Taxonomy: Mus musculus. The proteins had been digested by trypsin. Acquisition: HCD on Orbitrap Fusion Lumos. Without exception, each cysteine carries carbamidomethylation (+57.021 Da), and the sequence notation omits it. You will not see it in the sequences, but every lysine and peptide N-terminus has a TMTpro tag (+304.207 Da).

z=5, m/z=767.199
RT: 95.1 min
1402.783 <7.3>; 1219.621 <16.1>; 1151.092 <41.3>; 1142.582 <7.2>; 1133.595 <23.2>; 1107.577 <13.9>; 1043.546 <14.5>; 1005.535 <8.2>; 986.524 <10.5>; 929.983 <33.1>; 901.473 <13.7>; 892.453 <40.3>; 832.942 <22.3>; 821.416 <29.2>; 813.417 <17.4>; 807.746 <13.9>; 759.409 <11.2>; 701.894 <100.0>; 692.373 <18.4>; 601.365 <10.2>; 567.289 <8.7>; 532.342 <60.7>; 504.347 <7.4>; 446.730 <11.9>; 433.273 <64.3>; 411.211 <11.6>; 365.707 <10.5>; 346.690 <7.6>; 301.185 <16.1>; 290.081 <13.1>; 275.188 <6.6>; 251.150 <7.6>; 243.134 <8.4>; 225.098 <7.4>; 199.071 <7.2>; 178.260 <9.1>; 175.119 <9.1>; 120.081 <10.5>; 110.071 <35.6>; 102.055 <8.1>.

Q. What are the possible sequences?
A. QVCEALEFLHSQNIGHFDIRPENIIYQTR (prob. 99%)

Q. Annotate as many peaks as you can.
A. y1 175.119; y4 567.289; y9 1133.595; y11 1402.783; y11^2 701.894; y12^2 759.409; y13^2 832.942; y14^2 901.473; y15^2 929.983; y16^2 986.524; y17^2 1043.546; y18^2 1107.577; y19^2 1151.092; y20^2 1219.621; y20^3 813.417; b1 433.273; b2 532.342; b3 692.373; b4 821.416; b5 892.453; b6 1005.535; y19-NH3^2 1142.582; a2 504.347; internal HS 225.098; internal LE 243.134; internal LH 251.150; internal CE 290.081; imm(E) 102.055; imm(H) 110.071; imm(F) 120.081

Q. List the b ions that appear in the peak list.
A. b1, b2, b3, b4, b5 and b6.

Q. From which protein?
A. Titin (Ttn, A2ASS6), residues 33143 to 33171.

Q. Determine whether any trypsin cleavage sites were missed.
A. Zero.

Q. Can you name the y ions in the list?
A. y1, y4, y9, y11, y12, y13, y14, y15, y16, y17, y18, y19 and y20.